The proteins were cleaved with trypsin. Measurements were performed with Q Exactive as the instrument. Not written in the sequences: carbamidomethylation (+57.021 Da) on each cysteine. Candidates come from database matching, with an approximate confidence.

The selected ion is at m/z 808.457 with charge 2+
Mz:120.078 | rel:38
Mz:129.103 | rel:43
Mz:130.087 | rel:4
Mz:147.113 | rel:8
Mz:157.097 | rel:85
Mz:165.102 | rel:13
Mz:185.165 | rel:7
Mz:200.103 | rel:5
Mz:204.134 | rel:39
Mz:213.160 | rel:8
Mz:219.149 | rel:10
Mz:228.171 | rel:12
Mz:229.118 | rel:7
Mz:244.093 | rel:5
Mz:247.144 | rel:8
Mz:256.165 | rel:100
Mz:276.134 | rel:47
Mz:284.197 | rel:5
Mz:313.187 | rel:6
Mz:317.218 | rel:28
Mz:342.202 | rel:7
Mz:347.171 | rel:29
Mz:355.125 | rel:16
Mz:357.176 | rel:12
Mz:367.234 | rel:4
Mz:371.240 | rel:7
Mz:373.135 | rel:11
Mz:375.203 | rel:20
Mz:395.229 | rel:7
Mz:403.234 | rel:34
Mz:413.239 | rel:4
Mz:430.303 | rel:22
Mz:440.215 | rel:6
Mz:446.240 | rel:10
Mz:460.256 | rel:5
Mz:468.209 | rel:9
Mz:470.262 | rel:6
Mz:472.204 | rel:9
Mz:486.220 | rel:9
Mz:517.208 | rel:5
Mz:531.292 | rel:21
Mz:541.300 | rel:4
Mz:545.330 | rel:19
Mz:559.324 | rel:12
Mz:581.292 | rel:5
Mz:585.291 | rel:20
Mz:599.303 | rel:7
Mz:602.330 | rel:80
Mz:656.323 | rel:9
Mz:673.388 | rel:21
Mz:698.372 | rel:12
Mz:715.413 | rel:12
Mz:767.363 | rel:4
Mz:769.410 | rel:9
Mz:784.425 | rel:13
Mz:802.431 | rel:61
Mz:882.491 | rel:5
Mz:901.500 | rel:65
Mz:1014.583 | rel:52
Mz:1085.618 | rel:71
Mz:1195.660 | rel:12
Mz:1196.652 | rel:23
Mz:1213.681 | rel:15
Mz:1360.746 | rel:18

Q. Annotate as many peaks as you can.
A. 129.10 (a1), 130.09 (y1-17), 147.11 (y1), 157.10 (b1), 185.17 (int(LV-28)), 200.10 (int(QA)), 204.13 (y2), 213.16 (int(LV)), 219.15 (int(VF-28)), 228.17 (a2), 229.12 (int(VE)), 244.09 (int(QD)), 247.14 (int(VF)), 256.17 (b2), 276.13 (int(FQ)), 284.20 (int(ALV)), 313.19 (int(QAL)), 317.22 (y3), 342.20 (int(LVE)), 347.17 (int(FQA)), 355.13 (int(EQD-18)), 357.18 (int(VEQ)), 373.14 (int(EQD)), 375.20 (int(VFQ)), 403.23 (b3), 413.24 (int(ALVE)), 430.30 (y4), 446.24 (int(VFQA)), 460.26 (int(FQAL)), 470.26 (int(LVEQ)), 472.20 (int(VEQD)), 486.22 (int(EQDL)), 531.29 (b4), 545.33 (y5), 602.33 (b5), 673.39 (y6), 715.41 (b6), 784.43 (y7-18), 802.43 (y7), 901.50 (y8), 1014.58 (y9), 1085.62 (y10), 1195.66 (y11-18), 1196.65 (y11-17), 1213.68 (y11), 1360.75 (y12)

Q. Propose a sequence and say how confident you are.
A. (+43.01)-LVFQALVEQDLLGK
Posterior probability: 0.90
Other possibilities: none

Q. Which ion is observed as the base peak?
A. The peak at m/z 256.165 is b2: the first 2 residues (LV), charge 1+.

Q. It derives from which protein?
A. Glyceraldehyde-3-phosphate dehydrogenase (gap, A0AAE6IUK1, Treponema phagedenis), residues 14 to 27.

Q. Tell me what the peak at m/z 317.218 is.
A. The m/z 317.218 peak is y3, meaning the last 3 residues (LGK), charge 1+.